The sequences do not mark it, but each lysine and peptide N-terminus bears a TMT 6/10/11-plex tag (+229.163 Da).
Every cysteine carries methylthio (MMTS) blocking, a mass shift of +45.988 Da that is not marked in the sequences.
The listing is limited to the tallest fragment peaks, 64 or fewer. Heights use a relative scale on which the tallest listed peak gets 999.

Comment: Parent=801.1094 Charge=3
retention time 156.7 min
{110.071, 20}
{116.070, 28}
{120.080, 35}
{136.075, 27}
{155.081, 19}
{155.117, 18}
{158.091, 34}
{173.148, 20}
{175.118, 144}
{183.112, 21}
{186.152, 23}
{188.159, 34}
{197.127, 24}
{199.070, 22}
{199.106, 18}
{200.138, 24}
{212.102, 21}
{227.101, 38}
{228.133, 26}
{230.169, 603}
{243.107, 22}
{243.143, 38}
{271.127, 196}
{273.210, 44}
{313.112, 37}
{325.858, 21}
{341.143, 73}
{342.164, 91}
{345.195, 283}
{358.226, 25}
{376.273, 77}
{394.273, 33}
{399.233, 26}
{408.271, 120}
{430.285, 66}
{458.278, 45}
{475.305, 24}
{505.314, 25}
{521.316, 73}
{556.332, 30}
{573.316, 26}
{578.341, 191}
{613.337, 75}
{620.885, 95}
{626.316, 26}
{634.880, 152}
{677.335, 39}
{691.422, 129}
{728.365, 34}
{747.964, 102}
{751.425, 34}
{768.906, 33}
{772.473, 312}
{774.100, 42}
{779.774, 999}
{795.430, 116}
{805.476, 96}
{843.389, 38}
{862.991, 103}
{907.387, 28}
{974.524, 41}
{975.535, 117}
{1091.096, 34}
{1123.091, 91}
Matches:
1. DLKPENILLDDNM(ox)QIR - secure
Mods: oxidation on M13
Elemental formula: C98[13C]8H179N25[15N]2O33S
Calculated mass: 2400.3088 Da
Precursor mass error: -1.0 ppm
Bond coverage: 11 of 15
Peaks accounted for:
{110.071, 20} = unknown
{116.070, 28} = unknown
{120.080, 35} = unknown
{136.075, 27} = unknown
{155.081, 19} = unknown
{155.117, 18} = unknown
{158.091, 34} = y_1-NH3
{173.148, 20} = unknown
{175.118, 144} = y_1
{183.112, 21} = unknown
{186.152, 23} = unknown
{188.159, 34} = unknown
{197.127, 24} = unknown
{199.070, 22} = unknown
{199.106, 18} = unknown
{200.138, 24} = unknown
{212.102, 21} = unknown
{227.101, 38} = unknown
{228.133, 26} = unknown
{230.169, 603} = cleaved tag
{243.107, 22} = unknown
{243.143, 38} = unknown
{271.127, 196} = unknown
{273.210, 44} = unknown
{313.112, 37} = unknown
{325.858, 21} = unknown
{341.143, 73} = internal PEN
{342.164, 91} = unknown
{345.195, 283} = b_1
{358.226, 25} = unknown
{376.273, 77} = unknown
{394.273, 33} = unknown
{399.233, 26} = y_3-NH3
{408.271, 120} = b_3 2+
{430.285, 66} = a_2
{458.278, 45} = b_2
{475.305, 24} = unknown
{505.314, 25} = unknown
{521.316, 73} = b_5 2+
{556.332, 30} = unknown
{573.316, 26} = unknown
{578.341, 191} = b_6 2+
{613.337, 75} = y_5-CH4SO
{620.885, 95} = unknown
{626.316, 26} = unknown
{634.880, 152} = b_7 2+
{677.335, 39} = y_5
{691.422, 129} = b_8 2+
{728.365, 34} = y_6-CH4SO
{747.964, 102} = b_9 2+
{751.425, 34} = unknown
{768.906, 33} = unknown
{772.473, 312} = unknown
{774.100, 42} = unknown
{779.774, 999} = parent-CH4SO 3+
{795.430, 116} = parent-NH3 3+
{805.476, 96} = b_10 2+
{843.389, 38} = y_7-CH4SO
{862.991, 103} = b_11 2+
{907.387, 28} = y_7
{974.524, 41} = unknown
{975.535, 117} = unknown
{1091.096, 34} = unknown
{1123.091, 91} = unknown

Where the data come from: The study covers Mus musculus and Rattus norvegicus. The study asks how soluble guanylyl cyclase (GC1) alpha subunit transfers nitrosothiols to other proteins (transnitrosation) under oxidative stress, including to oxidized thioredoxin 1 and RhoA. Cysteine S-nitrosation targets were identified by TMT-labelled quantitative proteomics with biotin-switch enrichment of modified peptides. The peptides come from proteins digested with trypsin. Instrument for these spectra: Q Exactive HF.